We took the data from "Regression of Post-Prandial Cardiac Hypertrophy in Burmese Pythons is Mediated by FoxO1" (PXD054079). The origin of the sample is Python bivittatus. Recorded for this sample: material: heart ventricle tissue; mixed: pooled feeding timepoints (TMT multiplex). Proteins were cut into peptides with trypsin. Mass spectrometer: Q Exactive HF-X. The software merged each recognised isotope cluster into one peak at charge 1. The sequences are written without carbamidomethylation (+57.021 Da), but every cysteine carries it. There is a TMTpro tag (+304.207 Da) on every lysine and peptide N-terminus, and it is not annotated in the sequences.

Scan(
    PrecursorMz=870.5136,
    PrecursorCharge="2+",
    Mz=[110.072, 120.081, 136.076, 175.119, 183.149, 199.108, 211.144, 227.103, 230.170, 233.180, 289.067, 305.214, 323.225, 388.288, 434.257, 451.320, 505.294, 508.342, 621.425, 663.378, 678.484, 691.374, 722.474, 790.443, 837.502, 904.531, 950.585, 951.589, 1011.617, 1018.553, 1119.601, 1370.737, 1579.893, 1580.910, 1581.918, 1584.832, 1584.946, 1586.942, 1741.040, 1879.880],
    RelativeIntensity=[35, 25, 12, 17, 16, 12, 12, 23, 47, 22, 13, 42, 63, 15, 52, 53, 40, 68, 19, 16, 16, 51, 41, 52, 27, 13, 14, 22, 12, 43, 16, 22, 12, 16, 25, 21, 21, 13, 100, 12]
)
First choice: EAWVLDTIGK
Probability: 99%
Modifications: only the fixed ones
Formula: C68[13C]14H132N14[15N]4O22
Theoretical neutral mass: 1739.0115 Da
Mass error: +0.7 ppm
Matched intensity: 46%
Cleavages seen: 9 of 9
Protein: Secernin-1 isoform X1 (SCRN1, A0A9F2QWU1)
Position in protein: 164-173
Organism: Python bivittatus
Annotation:
mz,ion
451.32,y1 +K
508.34,y2 +G
621.43,y3 +I
722.47,y4 +T
837.50,y5 +D
950.59,y6 +L
434.26,b1 +E
505.29,b2 +A
691.37,b3 +W
790.44,b4 +V
1018.55,b6 +LD
1119.60,b7 +T
663.38,a3
305.21,tag ion